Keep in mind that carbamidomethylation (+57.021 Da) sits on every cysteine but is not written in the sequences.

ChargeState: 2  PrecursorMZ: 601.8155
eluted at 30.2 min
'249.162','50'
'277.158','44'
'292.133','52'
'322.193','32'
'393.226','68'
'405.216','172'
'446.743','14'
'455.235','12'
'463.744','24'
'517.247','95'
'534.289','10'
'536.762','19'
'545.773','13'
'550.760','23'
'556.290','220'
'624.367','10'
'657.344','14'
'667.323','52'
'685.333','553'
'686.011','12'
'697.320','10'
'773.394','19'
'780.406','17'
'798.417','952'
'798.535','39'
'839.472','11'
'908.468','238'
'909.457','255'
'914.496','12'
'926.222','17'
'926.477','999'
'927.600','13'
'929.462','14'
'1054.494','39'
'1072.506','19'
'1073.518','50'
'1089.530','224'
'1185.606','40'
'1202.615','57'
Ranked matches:
1. LYQIEYAFR [0.99]
Modifications: none
Chemical formula: C58H83N13O15
Explained intensity: 89%
Bond coverage: 7 of 8
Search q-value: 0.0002
Source protein: Proteasome subunit alpha type (L914_09611, W2IXJ2)
Order not shown by the fragments: F8-R9
Annotation:
'249.162','50' = a2
'277.158','44' = b2
'292.133','52' = YQ internal
'322.193','32' = y2
'393.226','68' = y3
'405.216','172' = b3
'446.743','14' = none
'455.235','12' = y7-17(2+)
'463.744','24' = y7(2+)
'517.247','95' = none
'534.289','10' = none
'536.762','19' = y8-17(2+)
'545.773','13' = none
'550.760','23' = none
'556.290','220' = y4
'624.367','10' = none
'657.344','14' = none
'667.323','52' = y5-18
'685.333','553' = y5
'686.011','12' = none
'697.320','10' = none
'773.394','19' = none
'780.406','17' = y6-18
'798.417','952' = y6
'798.535','39' = none
'839.472','11' = none
'908.468','238' = y7-18
'909.457','255' = y7-17
'914.496','12' = none
'926.222','17' = none
'926.477','999' = y7
'927.600','13' = none
'929.462','14' = none
'1054.494','39' = none
'1072.506','19' = y8-17
'1073.518','50' = none
'1089.530','224' = y8
'1185.606','40' = none
'1202.615','57' = none

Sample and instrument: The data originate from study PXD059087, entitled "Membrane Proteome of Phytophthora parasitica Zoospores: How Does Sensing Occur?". Organism of origin: Phytophthora nicotianae. Sample details: material: zoospore flagella membrane fraction; time: zoospore stage; medium: V8 liquid medium, then 2% water agar for 7 days, zoospores released in water; extract: membrane-enriched (Mem-PER), SDS-PAGE gel band in-gel tryptic digest. Proteolysis: trypsin. Instrument used: timsTOF Pro.